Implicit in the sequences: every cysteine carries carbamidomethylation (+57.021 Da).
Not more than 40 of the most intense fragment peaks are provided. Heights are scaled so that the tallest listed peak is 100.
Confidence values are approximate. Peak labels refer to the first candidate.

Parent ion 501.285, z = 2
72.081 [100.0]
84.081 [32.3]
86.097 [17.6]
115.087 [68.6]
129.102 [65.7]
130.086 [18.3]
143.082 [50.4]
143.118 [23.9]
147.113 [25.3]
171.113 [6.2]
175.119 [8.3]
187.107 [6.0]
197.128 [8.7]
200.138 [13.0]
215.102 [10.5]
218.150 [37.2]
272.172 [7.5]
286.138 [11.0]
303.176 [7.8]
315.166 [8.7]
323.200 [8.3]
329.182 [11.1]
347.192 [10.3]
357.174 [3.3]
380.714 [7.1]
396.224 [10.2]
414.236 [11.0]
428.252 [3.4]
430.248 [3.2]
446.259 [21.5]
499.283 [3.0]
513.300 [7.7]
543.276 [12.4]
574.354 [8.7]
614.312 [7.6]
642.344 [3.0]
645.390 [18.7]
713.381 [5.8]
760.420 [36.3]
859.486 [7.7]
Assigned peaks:
  147.11 y1 +K
  218.15 y2 +A
  347.19 y3 +E
  446.26 y4 +V
  574.35 y5 +K
  645.39 y6 +A
  323.20 y6++
  760.42 y7 +D
  380.71 y7++
  859.49 y8 +V
  430.25 y8++
  143.08 b2 +AA
  357.17 b4 +VD
  129.10 y1-H2O
  130.09 y1-NH3
  200.14 y2-H2O
  329.18 y3-H2O
  428.25 y4-H2O
  115.09 a2
  143.12 int. AV-CO
  171.11 int. AV
  187.11 int. VD-CO
  215.10 int. VD
  286.14 int. AVD
  315.17 int. DAK
  414.24 int. VDAK
  72.08 imm(V)
  84.08 imm(K-NH3)
Top hit: AAVDAKVEAK 99%
Intensity explained: 86%; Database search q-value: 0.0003; From protein: Protein translocase subunit SecA (secA, N0B8Y0); Position in protein: 788-797

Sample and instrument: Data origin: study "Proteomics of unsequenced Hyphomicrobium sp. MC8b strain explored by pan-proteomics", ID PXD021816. Sample species: Hyphomicrobium sp. MC8b. Proteins were proteolysed with trypsin. Instrument for these spectra: Q Exactive HF.